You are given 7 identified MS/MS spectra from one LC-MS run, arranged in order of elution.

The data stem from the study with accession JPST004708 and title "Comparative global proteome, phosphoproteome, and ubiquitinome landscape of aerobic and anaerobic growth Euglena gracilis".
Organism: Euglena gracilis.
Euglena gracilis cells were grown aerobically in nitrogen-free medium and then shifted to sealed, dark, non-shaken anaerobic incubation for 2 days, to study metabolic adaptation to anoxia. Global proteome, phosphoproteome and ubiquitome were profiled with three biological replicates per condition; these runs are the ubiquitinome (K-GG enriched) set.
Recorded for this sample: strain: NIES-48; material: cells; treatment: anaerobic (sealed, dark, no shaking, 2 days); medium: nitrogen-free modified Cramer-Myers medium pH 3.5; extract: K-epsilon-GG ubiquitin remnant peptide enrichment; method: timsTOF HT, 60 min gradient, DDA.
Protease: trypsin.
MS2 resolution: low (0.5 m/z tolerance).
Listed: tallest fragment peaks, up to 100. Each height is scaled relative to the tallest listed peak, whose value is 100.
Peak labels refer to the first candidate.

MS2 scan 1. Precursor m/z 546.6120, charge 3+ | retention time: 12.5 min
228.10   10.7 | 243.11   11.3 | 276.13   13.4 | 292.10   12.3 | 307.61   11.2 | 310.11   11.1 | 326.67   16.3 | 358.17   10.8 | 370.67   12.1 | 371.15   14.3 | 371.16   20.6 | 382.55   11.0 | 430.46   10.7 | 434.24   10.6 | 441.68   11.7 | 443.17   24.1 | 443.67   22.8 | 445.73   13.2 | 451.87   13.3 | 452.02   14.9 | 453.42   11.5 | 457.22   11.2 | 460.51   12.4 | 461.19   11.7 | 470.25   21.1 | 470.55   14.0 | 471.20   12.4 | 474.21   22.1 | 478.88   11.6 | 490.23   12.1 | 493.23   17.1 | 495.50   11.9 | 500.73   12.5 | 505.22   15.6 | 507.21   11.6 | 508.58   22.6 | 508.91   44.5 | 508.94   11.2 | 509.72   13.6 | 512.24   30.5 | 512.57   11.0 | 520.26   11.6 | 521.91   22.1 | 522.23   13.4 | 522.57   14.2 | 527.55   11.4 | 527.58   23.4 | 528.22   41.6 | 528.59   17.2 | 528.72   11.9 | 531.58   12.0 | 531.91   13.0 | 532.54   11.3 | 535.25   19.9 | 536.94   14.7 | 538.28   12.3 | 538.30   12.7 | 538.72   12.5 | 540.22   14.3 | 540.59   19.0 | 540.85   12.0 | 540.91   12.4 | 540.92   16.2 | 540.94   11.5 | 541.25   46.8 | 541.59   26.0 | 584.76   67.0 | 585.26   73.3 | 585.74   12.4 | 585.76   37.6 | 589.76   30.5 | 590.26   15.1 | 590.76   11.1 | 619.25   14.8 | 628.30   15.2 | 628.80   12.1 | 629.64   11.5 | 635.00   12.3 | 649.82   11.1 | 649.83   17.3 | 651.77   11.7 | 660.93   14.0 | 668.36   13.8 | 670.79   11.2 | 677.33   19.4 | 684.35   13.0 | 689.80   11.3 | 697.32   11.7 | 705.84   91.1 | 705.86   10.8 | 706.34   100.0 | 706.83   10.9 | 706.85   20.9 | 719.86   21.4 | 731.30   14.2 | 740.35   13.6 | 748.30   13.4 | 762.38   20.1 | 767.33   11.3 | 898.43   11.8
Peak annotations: 619.25 (y5), 748.30 (y6 +E), 443.17 (y7²⁺ +H), 528.22 (y9²⁺ +GI), 585.26 (y10²⁺ +L), 706.34 (y11²⁺ +K(gg)), 762.38 (y12²⁺ +L), 508.91 (y12³⁺), 228.10 (b2 +NL), 470.25 (b3 +K(gg)), 445.73 (b7²⁺)
Likeliest peptide: NLK(gg)LGIHEDSQNR (90%)
Mods: a diglycine remnant of ubiquitin on K3
Theoretical neutral mass: 1636.8281 Da
Precursor error: -8.5 ppm
Matched intensity: 21%
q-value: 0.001

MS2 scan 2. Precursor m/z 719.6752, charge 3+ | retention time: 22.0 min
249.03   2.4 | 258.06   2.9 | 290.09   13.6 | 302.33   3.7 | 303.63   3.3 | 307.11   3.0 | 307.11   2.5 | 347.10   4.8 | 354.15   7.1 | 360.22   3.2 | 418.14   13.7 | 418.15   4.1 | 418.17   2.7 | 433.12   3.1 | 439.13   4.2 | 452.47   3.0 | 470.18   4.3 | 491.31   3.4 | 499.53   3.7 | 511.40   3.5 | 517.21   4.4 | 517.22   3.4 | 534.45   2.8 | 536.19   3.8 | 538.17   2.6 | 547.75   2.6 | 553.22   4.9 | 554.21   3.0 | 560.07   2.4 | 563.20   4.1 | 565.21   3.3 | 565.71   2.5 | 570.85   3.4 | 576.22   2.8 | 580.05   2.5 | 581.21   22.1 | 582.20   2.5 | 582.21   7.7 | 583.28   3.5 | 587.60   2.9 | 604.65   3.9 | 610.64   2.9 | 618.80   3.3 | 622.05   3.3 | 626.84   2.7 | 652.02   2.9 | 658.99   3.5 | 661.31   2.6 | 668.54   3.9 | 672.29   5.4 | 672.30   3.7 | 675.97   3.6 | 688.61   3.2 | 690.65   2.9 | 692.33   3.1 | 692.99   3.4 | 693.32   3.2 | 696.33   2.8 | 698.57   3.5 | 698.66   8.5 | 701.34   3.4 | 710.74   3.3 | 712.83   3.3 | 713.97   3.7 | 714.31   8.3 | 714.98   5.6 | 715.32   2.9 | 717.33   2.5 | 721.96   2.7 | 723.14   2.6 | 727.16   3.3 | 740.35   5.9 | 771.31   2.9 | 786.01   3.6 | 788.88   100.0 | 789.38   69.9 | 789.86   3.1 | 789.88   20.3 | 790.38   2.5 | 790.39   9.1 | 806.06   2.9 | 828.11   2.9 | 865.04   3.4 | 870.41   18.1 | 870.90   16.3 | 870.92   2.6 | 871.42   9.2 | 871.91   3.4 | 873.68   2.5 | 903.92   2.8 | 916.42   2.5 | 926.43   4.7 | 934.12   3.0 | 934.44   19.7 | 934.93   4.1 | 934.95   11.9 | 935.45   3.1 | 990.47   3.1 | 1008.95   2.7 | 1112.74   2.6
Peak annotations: 788.88 (y17²⁺), 870.41 (y18²⁺ +Y), 934.44 (y19²⁺ +Q), 290.09 (b3 +AAM(ox)), 418.14 (b4 +Q), 581.21 (b5 +Y), 582.20 (b5 isotope)
Likeliest peptide: AAM(ox)QYPGGEAAHGANAGLDIAR (90%)
Mods: oxidation on M3
Theoretical neutral mass: 2156.0069 Da
Precursor error: -1.4 ppm
Matched intensity: 30%
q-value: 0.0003
From protein: Ascorbate peroxidase (apx, Q8LP26)

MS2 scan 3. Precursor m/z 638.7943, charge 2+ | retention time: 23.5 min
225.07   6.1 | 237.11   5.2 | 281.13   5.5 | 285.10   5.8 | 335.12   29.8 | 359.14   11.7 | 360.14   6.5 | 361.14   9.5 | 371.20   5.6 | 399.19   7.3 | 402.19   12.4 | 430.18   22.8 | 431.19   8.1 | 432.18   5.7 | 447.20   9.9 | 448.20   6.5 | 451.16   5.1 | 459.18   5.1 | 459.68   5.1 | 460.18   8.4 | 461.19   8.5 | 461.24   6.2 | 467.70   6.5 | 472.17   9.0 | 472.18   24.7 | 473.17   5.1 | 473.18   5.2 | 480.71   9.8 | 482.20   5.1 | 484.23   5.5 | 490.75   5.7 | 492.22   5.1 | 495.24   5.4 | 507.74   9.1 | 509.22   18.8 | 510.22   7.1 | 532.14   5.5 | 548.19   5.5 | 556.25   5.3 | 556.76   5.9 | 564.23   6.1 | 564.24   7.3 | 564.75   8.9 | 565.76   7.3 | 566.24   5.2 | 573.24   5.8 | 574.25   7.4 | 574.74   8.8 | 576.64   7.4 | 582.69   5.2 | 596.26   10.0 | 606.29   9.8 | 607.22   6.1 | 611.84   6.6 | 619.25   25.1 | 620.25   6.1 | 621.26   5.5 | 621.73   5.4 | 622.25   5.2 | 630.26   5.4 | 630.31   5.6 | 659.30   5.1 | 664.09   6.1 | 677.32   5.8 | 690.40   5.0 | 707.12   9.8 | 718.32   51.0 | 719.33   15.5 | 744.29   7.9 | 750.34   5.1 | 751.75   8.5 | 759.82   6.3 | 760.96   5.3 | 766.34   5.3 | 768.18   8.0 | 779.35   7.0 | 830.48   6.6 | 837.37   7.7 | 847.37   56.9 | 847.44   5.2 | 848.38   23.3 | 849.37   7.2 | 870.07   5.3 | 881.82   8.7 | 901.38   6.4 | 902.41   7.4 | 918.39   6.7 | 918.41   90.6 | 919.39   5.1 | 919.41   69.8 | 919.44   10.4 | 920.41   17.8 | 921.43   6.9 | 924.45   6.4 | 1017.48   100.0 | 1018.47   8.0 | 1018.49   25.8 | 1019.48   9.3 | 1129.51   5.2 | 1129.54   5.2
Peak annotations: 335.12 (y2 +C(cam)R), 472.18 (y3 +H), 619.25 (y4 +F), 718.32 (y5 +V), 847.37 (y6 +E), 918.41 (y7 +A), 460.18 (y7²⁺), 1017.48 (y8 +V), 509.22 (y8²⁺), 359.14 (b3 +MQV), 430.18 (b4 +A), 901.38 (y7-NH3), 924.45 (b8-H2O), 402.19 (a4), 431.19 (b4 isotope), 473.17 (y3 isotope), 620.25 (y4 isotope), 719.33 (y5 isotope), 919.39 (y7 isotope), 1018.47 (y8 isotope)
Likeliest peptide: MQVAEVFHC(cam)R (99%)
Mods: carbamidomethylation on C9
Theoretical neutral mass: 1275.5852 Da
Precursor error: -8.8 ppm
Matched intensity: 44%
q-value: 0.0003

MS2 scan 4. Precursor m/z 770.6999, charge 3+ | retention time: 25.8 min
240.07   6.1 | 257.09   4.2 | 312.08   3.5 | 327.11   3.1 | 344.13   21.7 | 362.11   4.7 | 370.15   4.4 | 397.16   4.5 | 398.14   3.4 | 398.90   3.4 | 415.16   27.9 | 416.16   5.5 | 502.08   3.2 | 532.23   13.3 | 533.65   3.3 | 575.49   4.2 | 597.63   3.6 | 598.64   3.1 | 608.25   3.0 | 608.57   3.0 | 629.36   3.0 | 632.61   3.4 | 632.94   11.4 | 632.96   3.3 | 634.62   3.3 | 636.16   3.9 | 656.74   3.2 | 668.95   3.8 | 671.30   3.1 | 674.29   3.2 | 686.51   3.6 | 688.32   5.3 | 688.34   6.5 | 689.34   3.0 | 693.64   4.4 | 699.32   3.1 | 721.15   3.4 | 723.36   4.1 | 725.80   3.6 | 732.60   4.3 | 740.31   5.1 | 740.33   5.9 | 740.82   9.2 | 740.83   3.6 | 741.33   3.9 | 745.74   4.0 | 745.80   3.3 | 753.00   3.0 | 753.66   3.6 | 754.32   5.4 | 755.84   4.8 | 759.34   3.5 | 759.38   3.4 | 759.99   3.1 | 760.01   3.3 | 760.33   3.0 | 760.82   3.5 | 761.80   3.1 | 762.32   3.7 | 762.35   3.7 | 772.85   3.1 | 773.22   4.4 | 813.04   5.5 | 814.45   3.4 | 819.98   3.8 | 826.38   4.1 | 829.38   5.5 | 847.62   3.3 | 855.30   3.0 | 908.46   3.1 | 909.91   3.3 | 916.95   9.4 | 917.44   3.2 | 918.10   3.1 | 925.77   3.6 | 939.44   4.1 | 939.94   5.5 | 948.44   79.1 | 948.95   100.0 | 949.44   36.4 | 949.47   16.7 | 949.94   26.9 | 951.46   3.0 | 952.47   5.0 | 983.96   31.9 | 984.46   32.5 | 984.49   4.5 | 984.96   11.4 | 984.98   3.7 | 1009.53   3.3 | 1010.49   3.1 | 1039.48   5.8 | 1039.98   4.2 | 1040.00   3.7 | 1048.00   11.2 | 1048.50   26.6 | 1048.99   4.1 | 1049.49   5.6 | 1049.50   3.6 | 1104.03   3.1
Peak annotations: 532.23 (y4), 688.34 (y6 +GV), 759.34 (y7 +A), 948.95 (y18²⁺), 632.94 (y18³⁺), 984.46 (y19²⁺ +A), 1048.50 (y20²⁺ +Q), 344.13 (b3 +SQQ), 415.16 (b4 +A), 826.38 (b9), 416.16 (b4 isotope), 689.34 (y6 isotope)
Likeliest peptide: SQQAPGSAVSLM(ox)YSQAGVHYGR (90%)
Mods: oxidation on M12
Theoretical neutral mass: 2309.0859 Da
Precursor error: -3.5 ppm
Matched intensity: 32%
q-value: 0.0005
From protein: Photoactivated adenylate cyclase subunit beta-like protein FB (pacB, P84741)

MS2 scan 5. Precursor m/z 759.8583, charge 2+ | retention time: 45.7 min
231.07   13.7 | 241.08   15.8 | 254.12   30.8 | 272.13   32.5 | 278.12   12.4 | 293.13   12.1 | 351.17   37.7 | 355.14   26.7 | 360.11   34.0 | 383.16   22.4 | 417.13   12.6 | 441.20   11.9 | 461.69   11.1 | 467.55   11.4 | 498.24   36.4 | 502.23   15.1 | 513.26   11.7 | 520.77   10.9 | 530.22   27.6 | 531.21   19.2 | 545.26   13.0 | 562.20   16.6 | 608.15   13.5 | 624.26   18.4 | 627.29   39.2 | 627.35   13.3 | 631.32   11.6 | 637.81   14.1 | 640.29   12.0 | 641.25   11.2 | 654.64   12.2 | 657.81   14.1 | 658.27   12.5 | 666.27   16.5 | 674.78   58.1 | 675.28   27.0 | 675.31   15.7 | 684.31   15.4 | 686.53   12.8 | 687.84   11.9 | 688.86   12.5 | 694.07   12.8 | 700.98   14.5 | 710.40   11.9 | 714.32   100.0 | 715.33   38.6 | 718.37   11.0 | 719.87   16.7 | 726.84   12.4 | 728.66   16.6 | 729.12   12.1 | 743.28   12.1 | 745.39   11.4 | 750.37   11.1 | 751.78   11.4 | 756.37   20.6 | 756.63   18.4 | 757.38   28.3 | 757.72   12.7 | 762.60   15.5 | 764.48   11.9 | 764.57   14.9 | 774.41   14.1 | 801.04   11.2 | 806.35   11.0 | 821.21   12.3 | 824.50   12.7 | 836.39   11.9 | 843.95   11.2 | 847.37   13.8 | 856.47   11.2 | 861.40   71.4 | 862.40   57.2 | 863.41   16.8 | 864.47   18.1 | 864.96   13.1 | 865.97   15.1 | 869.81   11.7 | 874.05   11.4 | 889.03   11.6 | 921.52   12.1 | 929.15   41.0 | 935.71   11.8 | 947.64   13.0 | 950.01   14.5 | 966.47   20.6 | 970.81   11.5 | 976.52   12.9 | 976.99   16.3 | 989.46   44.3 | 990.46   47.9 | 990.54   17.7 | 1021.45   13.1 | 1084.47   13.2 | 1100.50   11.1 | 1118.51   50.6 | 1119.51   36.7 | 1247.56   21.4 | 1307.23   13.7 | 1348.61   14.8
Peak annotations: 351.17 (y3 +FGK), 498.24 (y4 +F), 627.29 (y5 +E), 714.32 (y6 +S), 861.40 (y7 +F), 989.46 (y8 +Q), 1118.51 (y9 +E), 1247.56 (y10 +E), 624.26 (y10²⁺), 1348.61 (y11 +T), 674.78 (y11²⁺), 272.13 (b3 +GIT), 530.22 (b5 +EE), 658.27 (b6 +Q), 1021.45 (b9 +FSE), 1100.50 (y9-H2O), 254.12 (b3-H2O), 383.16 (b4-H2O), 640.29 (b6-H2O), 502.23 (a5), 715.33 (y6 isotope), 1119.51 (y9 isotope)
Likeliest peptide: GITEEQFSEFFGK (99%)
Mods: none
Theoretical neutral mass: 1517.7038 Da
Precursor error: -1.2 ppm
Matched intensity: 38%
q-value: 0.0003
From protein: Polyadenylate-binding protein (PABP1D, A0AA51UD16)

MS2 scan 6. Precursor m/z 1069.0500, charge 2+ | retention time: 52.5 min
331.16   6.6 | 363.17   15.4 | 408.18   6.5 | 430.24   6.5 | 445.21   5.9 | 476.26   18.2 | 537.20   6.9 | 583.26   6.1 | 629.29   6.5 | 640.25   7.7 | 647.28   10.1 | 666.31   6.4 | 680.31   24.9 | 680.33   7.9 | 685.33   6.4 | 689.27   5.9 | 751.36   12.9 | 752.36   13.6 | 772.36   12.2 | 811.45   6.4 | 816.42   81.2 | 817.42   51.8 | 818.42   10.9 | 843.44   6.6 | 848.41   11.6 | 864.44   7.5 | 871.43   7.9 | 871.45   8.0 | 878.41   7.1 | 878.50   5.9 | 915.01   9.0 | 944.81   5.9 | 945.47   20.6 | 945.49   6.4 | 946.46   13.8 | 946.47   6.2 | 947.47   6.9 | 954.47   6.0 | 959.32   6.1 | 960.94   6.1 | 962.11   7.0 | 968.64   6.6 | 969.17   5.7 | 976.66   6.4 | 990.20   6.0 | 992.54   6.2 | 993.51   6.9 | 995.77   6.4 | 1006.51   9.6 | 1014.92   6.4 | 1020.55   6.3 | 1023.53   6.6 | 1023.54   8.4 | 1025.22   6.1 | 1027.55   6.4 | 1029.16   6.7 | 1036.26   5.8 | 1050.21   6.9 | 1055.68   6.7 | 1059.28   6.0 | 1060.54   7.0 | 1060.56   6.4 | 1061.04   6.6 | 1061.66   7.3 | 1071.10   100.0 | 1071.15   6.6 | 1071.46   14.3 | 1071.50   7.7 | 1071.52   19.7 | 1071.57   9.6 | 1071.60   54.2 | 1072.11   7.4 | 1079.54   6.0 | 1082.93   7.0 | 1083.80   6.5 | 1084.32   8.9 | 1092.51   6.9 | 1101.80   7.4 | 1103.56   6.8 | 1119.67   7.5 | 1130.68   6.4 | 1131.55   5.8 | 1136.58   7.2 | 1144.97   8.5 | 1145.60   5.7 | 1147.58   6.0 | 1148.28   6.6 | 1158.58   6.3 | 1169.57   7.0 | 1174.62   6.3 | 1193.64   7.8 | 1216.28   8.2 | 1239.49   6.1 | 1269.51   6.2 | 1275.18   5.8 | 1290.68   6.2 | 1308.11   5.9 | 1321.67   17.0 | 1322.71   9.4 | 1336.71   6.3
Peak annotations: 363.17 (y3 +TSR), 476.26 (y4 +I), 816.42 (y7 +PGW), 945.47 (y8 +E), 1145.60 (y10 +SL), 680.31 (b6), 751.36 (b7 +A), 864.44 (b8 +L), 992.54 (b9 +Q), 1079.54 (b10 +S), 1321.67 (b12 +LE), 1174.62 (b11-H2O), 817.42 (y7 isotope), 1322.71 (b12 isotope)
Likeliest peptide: VVFGNYALQSLEPGWITSR (99%)
Mods: none
Theoretical neutral mass: 2136.1004 Da
Precursor error: -7.0 ppm
Matched intensity: 27%
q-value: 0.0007
From protein: Large ribosomal subunit protein uL16c (rpl16, P21512)

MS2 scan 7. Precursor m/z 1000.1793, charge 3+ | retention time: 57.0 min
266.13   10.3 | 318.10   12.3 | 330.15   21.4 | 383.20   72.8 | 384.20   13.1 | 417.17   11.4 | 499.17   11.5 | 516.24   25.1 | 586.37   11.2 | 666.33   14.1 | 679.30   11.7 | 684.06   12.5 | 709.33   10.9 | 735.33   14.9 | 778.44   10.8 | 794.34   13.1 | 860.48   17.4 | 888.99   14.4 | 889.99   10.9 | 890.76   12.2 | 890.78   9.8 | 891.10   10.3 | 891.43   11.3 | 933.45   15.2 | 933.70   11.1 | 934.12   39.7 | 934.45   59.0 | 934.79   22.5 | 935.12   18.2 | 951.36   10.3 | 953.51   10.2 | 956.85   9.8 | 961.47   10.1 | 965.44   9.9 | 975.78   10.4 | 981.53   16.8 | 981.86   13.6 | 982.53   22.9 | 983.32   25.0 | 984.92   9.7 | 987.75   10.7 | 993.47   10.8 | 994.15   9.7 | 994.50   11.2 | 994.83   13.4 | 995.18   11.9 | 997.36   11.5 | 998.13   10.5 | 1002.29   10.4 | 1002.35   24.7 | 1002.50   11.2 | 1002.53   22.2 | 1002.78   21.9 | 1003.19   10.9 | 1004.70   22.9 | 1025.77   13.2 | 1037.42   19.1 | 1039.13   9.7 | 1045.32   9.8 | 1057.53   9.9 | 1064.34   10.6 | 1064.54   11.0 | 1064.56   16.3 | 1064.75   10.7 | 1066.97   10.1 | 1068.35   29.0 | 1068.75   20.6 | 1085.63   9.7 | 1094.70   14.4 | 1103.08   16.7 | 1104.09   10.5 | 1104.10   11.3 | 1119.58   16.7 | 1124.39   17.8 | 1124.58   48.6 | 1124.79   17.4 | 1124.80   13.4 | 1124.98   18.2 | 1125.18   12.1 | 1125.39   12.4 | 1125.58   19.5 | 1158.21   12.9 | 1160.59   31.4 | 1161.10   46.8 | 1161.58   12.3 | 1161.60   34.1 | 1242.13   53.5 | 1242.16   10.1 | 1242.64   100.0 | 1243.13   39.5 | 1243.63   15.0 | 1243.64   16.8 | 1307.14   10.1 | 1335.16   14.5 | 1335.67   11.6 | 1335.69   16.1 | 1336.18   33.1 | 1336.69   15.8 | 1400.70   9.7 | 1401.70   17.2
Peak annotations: 586.37 (y6), 1085.63 (y11), 778.44 (y15²⁺), 981.53 (y18²⁺ +WGY), 1103.08 (y20²⁺ +NE), 1161.10 (y21²⁺ +D), 1242.13 (y22²⁺ +Y), 1335.16 (y23²⁺ +W), 1400.70 (y24²⁺ +M), 934.45 (y24³⁺), 330.15 (b3 +VVM), 516.24 (b4 +W), 679.30 (b5 +Y), 794.34 (b6 +D), 1037.42 (b8 +NE), 1064.56 (b17²⁺), 994.50 (parent-H2O³⁺)
Likeliest peptide: VVMWYDNEWGYSQRVVDLTAVVAGKL (99%)
Mods: none
Theoretical neutral mass: 2997.5059 Da
Precursor error: +3.4 ppm
Matched intensity: 20%
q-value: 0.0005